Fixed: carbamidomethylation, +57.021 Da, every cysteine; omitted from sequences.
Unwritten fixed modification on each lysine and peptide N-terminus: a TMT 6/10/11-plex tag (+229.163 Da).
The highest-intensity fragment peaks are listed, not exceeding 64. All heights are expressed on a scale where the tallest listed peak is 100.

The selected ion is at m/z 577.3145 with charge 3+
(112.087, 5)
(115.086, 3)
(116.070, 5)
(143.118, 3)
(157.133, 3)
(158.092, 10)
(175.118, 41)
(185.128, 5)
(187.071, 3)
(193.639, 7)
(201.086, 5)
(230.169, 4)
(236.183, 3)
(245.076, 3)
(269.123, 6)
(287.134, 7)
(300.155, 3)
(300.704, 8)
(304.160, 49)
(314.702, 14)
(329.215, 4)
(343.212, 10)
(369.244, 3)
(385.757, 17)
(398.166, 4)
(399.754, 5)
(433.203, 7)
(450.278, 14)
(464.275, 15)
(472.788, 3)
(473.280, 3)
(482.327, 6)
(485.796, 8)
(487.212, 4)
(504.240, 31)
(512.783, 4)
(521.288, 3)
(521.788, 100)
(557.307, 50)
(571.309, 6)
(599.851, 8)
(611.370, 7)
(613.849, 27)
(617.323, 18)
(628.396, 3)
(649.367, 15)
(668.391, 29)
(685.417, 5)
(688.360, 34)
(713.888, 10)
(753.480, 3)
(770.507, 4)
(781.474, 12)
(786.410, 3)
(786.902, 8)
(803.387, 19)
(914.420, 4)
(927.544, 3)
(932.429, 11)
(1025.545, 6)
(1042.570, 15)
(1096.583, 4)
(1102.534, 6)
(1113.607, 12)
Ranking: {"RLEGLEDALAEER": "near certain, 99%"}
Elemental formula: C70[13C]4H125N20[15N]O26
Share of listed intensity explained: 85%
Bond coverage: 11 of 12
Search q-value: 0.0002
Protein match: Uncharacterized protein (CHLRE_11g468850v5, A0A2K3D882)
Order not fixed by the main ion series: L2-E3
Fragment annotation:
m/z 112.087: R-NH3 immonium
m/z 157.133: AL-CO internal
m/z 158.092: y1-NH3
m/z 175.118: y1
m/z 185.128: AL internal
m/z 187.071: EG internal
m/z 193.639: b1++
m/z 201.086: AE internal
m/z 230.169: whole tag
m/z 245.076: ED internal
m/z 287.134: y2-NH3
m/z 300.155: LEG internal
m/z 304.160: y2
m/z 314.702: b3++
m/z 343.212: b4++
m/z 399.754: b5++
m/z 433.203: y3
m/z 464.275: b6++
m/z 482.327: b2-NH3
m/z 487.212: y4-NH3
m/z 504.240: y4
m/z 512.783: b7-H2O++
m/z 521.788: b7++
m/z 557.307: b8++
m/z 571.309: precursor-H2O+++
m/z 611.370: b3-NH3
m/z 613.849: b9++
m/z 617.323: y5
m/z 628.396: b3
m/z 649.367: b10++
m/z 668.391: b4-NH3
m/z 685.417: b4
m/z 688.360: y6
m/z 713.888: b11++
m/z 781.474: b5-NH3
m/z 803.387: y7
m/z 914.420: y8-H2O
m/z 927.544: b6
m/z 932.429: y8
m/z 1025.545: b7-NH3
m/z 1042.570: b7
m/z 1096.583: b8-NH3
m/z 1102.534: y10
m/z 1113.607: b8

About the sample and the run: Organism of origin: Chlamydomonas reinhardtii. Experimental condition: method: TMT 6-plex, Q Exactive Plus. The enzyme used for digestion was trypsin. Spectra were acquired by HCD fragmentation.